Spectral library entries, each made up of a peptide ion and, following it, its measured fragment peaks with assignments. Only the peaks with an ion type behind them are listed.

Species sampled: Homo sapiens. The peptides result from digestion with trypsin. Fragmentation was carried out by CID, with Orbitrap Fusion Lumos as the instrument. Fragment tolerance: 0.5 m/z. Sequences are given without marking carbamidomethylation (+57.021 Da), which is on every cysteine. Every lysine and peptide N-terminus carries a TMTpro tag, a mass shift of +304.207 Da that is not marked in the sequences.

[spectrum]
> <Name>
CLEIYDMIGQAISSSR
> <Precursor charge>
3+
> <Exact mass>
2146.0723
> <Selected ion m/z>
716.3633
#m/z,Rel. Int.,annotation
856.4,100,b12++
799.8,98,b11++
672.0,84,b8++
436.2,69,y4
805.4,64,y8
899.9,57,b13++
549.3,37,y5
349.2,31,y3
707.3,22,b3
806.4,15,y8 isotope
1098.6,14,b6
620.4,13,y6
934.5,12,b14-H2O++
691.3,12,b9-H2O++
700.8,12,b9++
262.2,11,y2
Confidence in the match: very strong

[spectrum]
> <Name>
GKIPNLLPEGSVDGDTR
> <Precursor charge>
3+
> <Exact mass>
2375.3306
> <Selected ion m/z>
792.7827
#m/z,Rel. Int.,annotation
672.9,100,b7++
1051.6,99,b15++
1032.5,84,y10
616.9,49,b6++
454.3,39,b3++
276.2,38,y2
907.7,23,b3
560.0,20,b5++
448.2,19,y4
1344.9,17,b7
965.1,17,b13++
908.6,14,b3 isotope
1469.7,12,y14
806.4,11,y8
397.8,11,b2++
1145.5,9,y11
1004.8,6,b4
Confidence in the match: very strong

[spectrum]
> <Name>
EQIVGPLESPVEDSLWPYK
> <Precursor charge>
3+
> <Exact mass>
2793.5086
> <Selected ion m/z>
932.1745
#m/z,Rel. Int.,annotation
711.4,100,y3
1042.6,46,b16++
897.5,37,y4
712.4,26,y3 isotope
774.5,25,b4
940.5,20,b15-H2O++
1170.7,17,b8
898.5,14,y4 isotope
451.4,9,y1
1257.7,9,b9
949.5,8,b15++
775.5,7,b4 isotope
449.2,7,y4++
1171.6,7,b8 isotope
893.0,6,b14++
831.5,6,b5
675.4,6,b3
1041.6,5,b7
1258.7,5,b9 isotope
1023.6,4,b7-H2O
883.9,4,b14-H2O++
1898.0,4,b15
1033.5,4,b16-H2O++
1011.1,3,y15++
1899.0,3,b15 isotope
993.5,3,y5-NH3
Confidence in the match: very strong